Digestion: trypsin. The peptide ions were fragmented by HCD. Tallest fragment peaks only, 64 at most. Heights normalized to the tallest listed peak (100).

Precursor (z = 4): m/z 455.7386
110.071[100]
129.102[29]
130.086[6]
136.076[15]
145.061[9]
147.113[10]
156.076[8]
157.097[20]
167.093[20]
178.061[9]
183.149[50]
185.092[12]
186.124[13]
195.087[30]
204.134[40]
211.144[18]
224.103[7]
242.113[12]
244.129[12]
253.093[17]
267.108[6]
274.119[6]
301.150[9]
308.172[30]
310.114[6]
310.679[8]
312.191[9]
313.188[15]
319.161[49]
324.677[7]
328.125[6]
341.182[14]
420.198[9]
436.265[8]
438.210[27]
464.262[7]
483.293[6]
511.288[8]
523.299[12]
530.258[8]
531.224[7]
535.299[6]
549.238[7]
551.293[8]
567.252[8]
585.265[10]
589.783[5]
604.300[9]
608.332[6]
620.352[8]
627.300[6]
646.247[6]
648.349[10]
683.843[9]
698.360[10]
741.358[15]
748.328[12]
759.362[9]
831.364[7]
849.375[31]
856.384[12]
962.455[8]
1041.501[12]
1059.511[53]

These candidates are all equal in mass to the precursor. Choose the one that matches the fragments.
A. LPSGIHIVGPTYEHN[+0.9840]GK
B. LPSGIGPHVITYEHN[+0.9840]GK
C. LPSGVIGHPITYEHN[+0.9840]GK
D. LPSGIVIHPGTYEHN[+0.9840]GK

C, LPSGVIGHPITYEHN[+0.9840]GK. Matches (b and y ions) = 7 for A, 8 for B, 12 for C and 8 for D.

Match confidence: confident, 99%
What each peak is: imm H 110.071 | y9+ 1059.511 | a2+ 183.149 | y3+ 319.161 | y2+ 204.134 | y7+ 849.375 | IGH internal 308.172 | GH internal 195.087 | y1-H2O+ 129.102 | y4-H2O+ 438.210 | GV internal 157.097 | GH-CO internal 167.093 | b2+ 211.144 | HN[+0.9840] internal 253.093 | PITYEH internal 741.358 | imm Y 136.076 | PSGV internal 341.182 | y2-H2O+ 186.124 | y6+ 748.328 | y9-H2O+ 1041.501 | PS internal 185.092 | SGV internal 244.129 | PSG internal 242.113 | y1+ 147.113 | y5+ 585.265 | PIT internal 312.191 | SG internal 145.061 | y3-H2O+ 301.150 | PITYE internal 604.300 | y12++ 683.843 | PSGVIG internal 511.288 | y8+ 962.455 | y9++ 530.258 | y5-H2O+ 567.252 | PSG-H2O internal 224.103 | y7-H2O+ 831.364 | TYEH internal 531.224 | HN[+0.9840]G internal 310.114 | y1-NH3+ 130.086 | y11++ 627.300 | EH internal 267.108 | y10-H2O++ 589.783